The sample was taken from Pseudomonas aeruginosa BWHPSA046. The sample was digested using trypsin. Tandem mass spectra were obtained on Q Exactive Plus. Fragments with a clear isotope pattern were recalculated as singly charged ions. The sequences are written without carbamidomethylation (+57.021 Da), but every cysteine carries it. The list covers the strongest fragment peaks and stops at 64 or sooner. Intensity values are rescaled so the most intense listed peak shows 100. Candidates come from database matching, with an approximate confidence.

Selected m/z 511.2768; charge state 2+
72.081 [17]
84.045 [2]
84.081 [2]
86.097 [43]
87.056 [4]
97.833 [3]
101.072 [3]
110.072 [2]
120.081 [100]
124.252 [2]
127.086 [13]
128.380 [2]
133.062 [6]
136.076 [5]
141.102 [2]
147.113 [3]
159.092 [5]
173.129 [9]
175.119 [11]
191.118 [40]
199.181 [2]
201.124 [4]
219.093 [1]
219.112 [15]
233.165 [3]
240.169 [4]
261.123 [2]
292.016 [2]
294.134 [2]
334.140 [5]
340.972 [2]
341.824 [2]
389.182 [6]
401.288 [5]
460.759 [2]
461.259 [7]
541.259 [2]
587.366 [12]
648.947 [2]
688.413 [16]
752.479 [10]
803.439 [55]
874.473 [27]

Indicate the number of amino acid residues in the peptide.
8 residues long.

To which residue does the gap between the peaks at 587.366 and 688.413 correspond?
A difference of 101.047 is observed; it matches threonine (T), residue mass 101.048.

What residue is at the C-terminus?
Arginine, symbol R.

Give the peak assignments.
[(175.119, "y1 +R"), (401.288, "y3 +LL"), (587.366, "y4 +W"), (688.413, "y5 +T"), (803.439, "y6 +D"), (874.473, "y7 +A"), (219.112, "b2 +FA"), (334.140, "b3 +D"), (191.118, "a2"), (86.097, "immonium L/I"), (120.081, "immonium F"), (159.092, "immonium W")]

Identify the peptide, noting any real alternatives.
* FADTWLLR (confident)